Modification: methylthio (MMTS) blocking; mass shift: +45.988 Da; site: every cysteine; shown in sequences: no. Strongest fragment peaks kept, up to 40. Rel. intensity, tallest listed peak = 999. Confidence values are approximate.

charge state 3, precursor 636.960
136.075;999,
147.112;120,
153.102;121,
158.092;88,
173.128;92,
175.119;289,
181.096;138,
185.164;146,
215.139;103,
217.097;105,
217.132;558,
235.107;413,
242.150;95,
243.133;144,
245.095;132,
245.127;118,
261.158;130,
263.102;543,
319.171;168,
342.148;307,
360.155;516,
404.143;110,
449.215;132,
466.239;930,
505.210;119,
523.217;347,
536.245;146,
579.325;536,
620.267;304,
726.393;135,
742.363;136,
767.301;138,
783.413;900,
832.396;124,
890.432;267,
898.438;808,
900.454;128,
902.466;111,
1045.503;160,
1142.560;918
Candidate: FDYPPM[Oxidation]PFDGFLFGSR, probability 99%
Cleavages seen: 13 of 15 | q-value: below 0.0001 | Source protein: Fatty acid synthase subunit beta (FAS1, P07149)
Peak labels: 136.08 (immonium Y) | 466.24 (y4) | 1142.56 (y10) | 783.41 (y7) | 898.44 (y8) | 263.10 (b2) | 579.33 (y5) | 360.16 (internal PFD) | 235.11 (a2) | 523.22 (b4) | 342.15 (internal PPM[Oxidation]) | 620.27 (b5) | 175.12 (y1) | 319.17 (y3) | 1045.50 (y9) | 767.30 (b6) | 742.36 (y13^2) | 726.39 (y6) | 245.10 (b2-H2O) | 449.22 (y4-NH3) | 261.16 (internal FL) | 505.21 (b4-H2O) | 245.13 (y2-NH3) | 158.09 (y1-NH3)

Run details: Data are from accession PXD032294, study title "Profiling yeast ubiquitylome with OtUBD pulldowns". In terms of species, the sample is from Saccharomyces cerevisiae. Conditions of this sample: material: whole cell lysate, affinity pulldown eluate; medium: YPD; time: mid-exponential phase. The protein sample was treated with trypsin for digestion. Run on Q Exactive.